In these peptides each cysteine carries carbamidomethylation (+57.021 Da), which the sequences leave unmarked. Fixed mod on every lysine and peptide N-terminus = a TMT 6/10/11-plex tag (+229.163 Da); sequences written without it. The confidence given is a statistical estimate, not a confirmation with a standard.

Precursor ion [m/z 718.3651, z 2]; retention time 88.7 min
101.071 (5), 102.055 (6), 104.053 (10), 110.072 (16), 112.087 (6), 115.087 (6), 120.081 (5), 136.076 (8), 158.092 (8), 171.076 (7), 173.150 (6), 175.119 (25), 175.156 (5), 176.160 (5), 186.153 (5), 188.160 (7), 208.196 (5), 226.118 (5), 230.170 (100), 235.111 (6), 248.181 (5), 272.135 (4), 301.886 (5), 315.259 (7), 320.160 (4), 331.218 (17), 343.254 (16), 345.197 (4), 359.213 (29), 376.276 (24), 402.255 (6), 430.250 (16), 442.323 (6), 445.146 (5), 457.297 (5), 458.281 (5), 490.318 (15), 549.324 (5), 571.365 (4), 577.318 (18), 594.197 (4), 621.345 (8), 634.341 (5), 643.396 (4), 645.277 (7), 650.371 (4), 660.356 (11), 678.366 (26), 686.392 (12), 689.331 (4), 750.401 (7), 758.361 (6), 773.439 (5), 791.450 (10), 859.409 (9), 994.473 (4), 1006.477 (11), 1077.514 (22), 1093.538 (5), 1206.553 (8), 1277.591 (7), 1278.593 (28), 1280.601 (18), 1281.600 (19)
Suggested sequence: EAFTIMD(-h2o)QNR
Reliability: good
Other candidates: n/a
PTMs: dehydration on D7 | Formula: C59[13C]4H99N16[15N]O19S | Monoisotopic mass: 1434.7128 Da | Explained intensity: 55% | Bond coverage: 6 of 9 | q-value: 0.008 | Precursor neutral mass: 1434.716 Da | Residues the ladder does not order: M6-N9
Fragment assignments: {"230.170": "whole tag", "359.213": "b1", "678.366": "b4", "175.119": "y1", "1077.514": "y9", "577.318": "b3", "331.218": "a1", "430.250": "b2", "1006.477": "y8", "660.356": "b4-H2O", "791.450": "b5", "104.053": "Imm-M", "859.409": "y7", "158.092": "y1-NH3", "645.277": "y5", "112.087": "Imm-R-NH3", "102.055": "Imm-E", "758.361": "y6", "402.255": "a2", "120.081": "Imm-F", "773.439": "b5-H2O", "101.071": "Imm-Q", "549.324": "a3", "272.135": "y2-NH3", "320.160": "int(AFT)", "650.371": "a4"}

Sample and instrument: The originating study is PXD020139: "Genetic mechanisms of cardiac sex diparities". Organism: Mus musculus. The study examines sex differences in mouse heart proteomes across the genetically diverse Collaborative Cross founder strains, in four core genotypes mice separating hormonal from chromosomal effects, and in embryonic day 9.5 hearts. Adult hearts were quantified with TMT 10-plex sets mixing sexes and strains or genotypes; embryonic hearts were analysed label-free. Hearts lysed with or without subcellular fractionation, reduced (TCEP), alkylated (CAM), methanol/chloroform precipitated, trypsin digested, TMT 10-plex labelled (adult) or label-free (e9.5), StageTip or high-pH reversed-phase fractionated into 10 fractions, LC-MS/MS on Q Exactive HF. Sample details: material: heart; mixed conditions: sexes and strains or genotypes in one TMT set; fraction: 3. Proteins were digested with trypsin. Acquired on Q Exactive HF with HCD.